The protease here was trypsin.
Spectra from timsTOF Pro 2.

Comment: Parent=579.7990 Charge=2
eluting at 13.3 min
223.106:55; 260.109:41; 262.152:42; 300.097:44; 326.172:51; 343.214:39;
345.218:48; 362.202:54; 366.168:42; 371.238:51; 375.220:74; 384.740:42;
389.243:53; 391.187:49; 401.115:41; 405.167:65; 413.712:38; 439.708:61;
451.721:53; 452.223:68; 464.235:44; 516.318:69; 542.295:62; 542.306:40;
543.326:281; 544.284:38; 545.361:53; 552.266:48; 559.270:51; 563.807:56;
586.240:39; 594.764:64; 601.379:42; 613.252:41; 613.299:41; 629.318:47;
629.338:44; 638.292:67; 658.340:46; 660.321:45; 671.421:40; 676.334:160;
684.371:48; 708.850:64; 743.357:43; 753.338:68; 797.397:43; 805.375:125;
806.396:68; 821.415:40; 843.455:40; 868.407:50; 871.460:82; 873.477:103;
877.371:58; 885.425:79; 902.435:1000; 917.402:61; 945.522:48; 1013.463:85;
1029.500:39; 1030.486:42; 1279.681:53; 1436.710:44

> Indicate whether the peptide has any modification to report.
No, none.

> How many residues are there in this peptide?
Peptide length = 9 residues.

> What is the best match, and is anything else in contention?
KQPEVWESR
Match probability: 99%

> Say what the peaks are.
262.152 [y2], 391.187 [y3], 676.334 [y5], 805.375 [y6], 902.435 [y7], 451.721 [y7++], 1030.486 [y8], 559.270 [y4-H2O], 658.340 [y5-H2O], 885.425 [y7-NH3], 1013.463 [y8-NH3]

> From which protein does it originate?
SUN domain-containing protein 2 (Sun2, Q8BJS4), residues 270 to 278 (shared; other genes: 1).

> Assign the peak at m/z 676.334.
m/z 676.334 corresponds to y5, i.e. the last 5 residues (VWESR), charge 1+.

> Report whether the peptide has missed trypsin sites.
Cleavage was missed after K1, for a total of 1.

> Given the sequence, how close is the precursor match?
The error is +0.5 ppm, given a calculated m/z of 579.7987.